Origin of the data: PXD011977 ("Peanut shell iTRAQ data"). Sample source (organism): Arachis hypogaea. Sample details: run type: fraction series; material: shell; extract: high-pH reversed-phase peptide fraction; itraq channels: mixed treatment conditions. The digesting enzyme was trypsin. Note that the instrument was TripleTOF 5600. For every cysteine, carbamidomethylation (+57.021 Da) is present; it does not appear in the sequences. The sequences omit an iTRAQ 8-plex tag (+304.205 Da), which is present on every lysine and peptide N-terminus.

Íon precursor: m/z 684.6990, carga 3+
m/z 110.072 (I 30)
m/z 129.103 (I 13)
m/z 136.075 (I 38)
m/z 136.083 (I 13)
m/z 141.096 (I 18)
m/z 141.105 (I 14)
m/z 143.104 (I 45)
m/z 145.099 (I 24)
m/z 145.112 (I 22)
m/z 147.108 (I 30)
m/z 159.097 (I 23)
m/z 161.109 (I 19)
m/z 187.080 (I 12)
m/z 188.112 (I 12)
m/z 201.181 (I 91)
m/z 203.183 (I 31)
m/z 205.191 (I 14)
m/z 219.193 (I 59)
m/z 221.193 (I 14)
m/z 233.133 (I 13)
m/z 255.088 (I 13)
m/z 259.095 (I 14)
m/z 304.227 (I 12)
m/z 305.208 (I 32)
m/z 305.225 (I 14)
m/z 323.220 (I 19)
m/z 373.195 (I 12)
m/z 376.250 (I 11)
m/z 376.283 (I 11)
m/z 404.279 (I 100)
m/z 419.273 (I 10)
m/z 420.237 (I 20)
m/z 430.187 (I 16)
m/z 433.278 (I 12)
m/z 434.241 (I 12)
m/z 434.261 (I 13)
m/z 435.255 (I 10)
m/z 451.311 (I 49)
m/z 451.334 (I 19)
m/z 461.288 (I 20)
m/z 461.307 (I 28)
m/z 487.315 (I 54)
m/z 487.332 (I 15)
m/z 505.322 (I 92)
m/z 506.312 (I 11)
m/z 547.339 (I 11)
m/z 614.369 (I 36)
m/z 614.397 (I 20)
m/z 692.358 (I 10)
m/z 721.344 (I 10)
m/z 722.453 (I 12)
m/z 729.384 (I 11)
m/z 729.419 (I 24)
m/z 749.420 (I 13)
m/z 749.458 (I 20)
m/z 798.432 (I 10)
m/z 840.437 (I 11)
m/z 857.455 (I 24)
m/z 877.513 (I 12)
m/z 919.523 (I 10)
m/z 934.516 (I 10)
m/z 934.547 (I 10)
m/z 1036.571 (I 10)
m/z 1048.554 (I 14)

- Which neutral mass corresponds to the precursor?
  2051.075 Da, which is the difference m/z − 1.00728 multiplied by 3.

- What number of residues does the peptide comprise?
  Number of residues: 12.

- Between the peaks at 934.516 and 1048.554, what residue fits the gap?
  The gap equals 114.038 and corresponds to asparagine (N), which has a residue mass of 114.043.

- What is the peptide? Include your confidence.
  VTPFQGNFQDYK 0.99

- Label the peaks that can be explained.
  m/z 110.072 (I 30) unassigned
m/z 129.103 (I 13) unassigned
m/z 136.075 (I 38) imm Y
m/z 136.083 (I 13) unassigned
m/z 141.096 (I 18) unassigned
m/z 141.105 (I 14) unassigned
m/z 143.104 (I 45) unassigned
m/z 145.099 (I 24) unassigned
m/z 145.112 (I 22) unassigned
m/z 147.108 (I 30) unassigned
m/z 159.097 (I 23) unassigned
m/z 161.109 (I 19) unassigned
m/z 187.080 (I 12) unassigned
m/z 188.112 (I 12) unassigned
m/z 201.181 (I 91) unassigned
m/z 203.183 (I 31) unassigned
m/z 205.191 (I 14) unassigned
m/z 219.193 (I 59) unassigned
m/z 221.193 (I 14) unassigned
m/z 233.133 (I 13) unassigned
m/z 255.088 (I 13) unassigned
m/z 259.095 (I 14) unassigned
m/z 304.227 (I 12) unassigned
m/z 305.208 (I 32) tag ion
m/z 305.225 (I 14) unassigned
m/z 323.220 (I 19) unassigned
m/z 373.195 (I 12) unassigned
m/z 376.250 (I 11) unassigned
m/z 376.283 (I 11) a1
m/z 404.279 (I 100) b1
m/z 419.273 (I 10) unassigned
m/z 420.237 (I 20) y4-H2O++
m/z 430.187 (I 16) unassigned
m/z 433.278 (I 12) unassigned
m/z 434.241 (I 12) unassigned
m/z 434.261 (I 13) unassigned
m/z 435.255 (I 10) unassigned
m/z 451.311 (I 49) y1
m/z 451.334 (I 19) unassigned
m/z 461.288 (I 20) unassigned
m/z 461.307 (I 28) unassigned
m/z 487.315 (I 54) b2-H2O
m/z 487.332 (I 15) unassigned
m/z 505.322 (I 92) b2
m/z 506.312 (I 11) unassigned
m/z 547.339 (I 11) unassigned
m/z 614.369 (I 36) y2
m/z 614.397 (I 20) unassigned
m/z 692.358 (I 10) unassigned
m/z 721.344 (I 10) unassigned
m/z 722.453 (I 12) unassigned
m/z 729.384 (I 11) unassigned
m/z 729.419 (I 24) y3
m/z 749.420 (I 13) unassigned
m/z 749.458 (I 20) b4
m/z 798.432 (I 10) unassigned
m/z 840.437 (I 11) y4-NH3
m/z 857.455 (I 24) y4
m/z 877.513 (I 12) b5
m/z 919.523 (I 10) unassigned
m/z 934.516 (I 10) b6
m/z 934.547 (I 10) unassigned
m/z 1036.571 (I 10) unassigned
m/z 1048.554 (I 14) b7

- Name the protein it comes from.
  ABC transporter domain-containing protein (Ahy_A09g046760, A0A445BQQ8), residues 693 to 704; the same sequence is also encoded elsewhere (other genes: 1).

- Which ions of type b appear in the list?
  b1, b2, b4, b5, b6 and b7.

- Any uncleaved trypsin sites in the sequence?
  No site was missed.